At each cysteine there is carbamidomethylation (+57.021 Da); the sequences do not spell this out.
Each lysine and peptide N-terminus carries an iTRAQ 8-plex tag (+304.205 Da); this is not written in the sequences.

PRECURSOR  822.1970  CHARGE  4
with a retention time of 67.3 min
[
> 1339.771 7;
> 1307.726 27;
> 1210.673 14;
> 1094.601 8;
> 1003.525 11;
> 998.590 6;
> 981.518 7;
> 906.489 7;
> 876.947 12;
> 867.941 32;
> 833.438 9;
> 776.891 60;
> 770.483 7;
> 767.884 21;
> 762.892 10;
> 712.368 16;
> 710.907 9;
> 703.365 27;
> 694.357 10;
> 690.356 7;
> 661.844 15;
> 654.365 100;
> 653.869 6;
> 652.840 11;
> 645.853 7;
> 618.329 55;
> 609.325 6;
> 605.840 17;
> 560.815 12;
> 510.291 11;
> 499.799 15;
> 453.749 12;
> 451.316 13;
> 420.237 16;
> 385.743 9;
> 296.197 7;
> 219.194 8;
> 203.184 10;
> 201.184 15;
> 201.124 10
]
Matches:
- SRTEQLTDSTEISLLPPDIDRYK | 0.99
Modified residues: only the fixed ones
Formula: C129[13C]14H237N37[15N]2O48
Mass error: -3.8 ppm
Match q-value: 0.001
Neutral mass: 3284.759 Da
Residues whose order the peaks leave open: S1-Q5, P17-D18, I19-D20, R21-Y22
Assignments:
654.365  y8^2+
776.891  b11^2+
618.329  b8^2+
867.941  b13-H2O^2+
1307.726  y8
703.365  b10-H2O^2+
767.884  b11-H2O^2+
605.840  y7^2+
712.368  b10^2+
499.799  y5^2+
661.844  b9^2+
1210.673  y7
451.316  y1
876.947  b13^2+
453.749  b5^2+
560.815  b7^2+
510.291  b6^2+
652.840  b9-H2O^2+
201.124  int(IS)
694.357  int(PPDIDR)
710.907  y9^2+
833.438  b12^2+
385.743  y3^2+
981.518  b15-NH3^2+
645.853  y8-NH3^2+
770.483  y3
906.489  b5
998.590  y5
609.325  b8-H2O^2+

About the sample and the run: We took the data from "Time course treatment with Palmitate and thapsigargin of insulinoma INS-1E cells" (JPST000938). Sample origin: Rattus rattus. Sample conditions: material: INS-1E insulinoma cells; strain: INS-1E. Digestion: trypsin. Acquisition: HCD on LTQ Orbitrap Velos.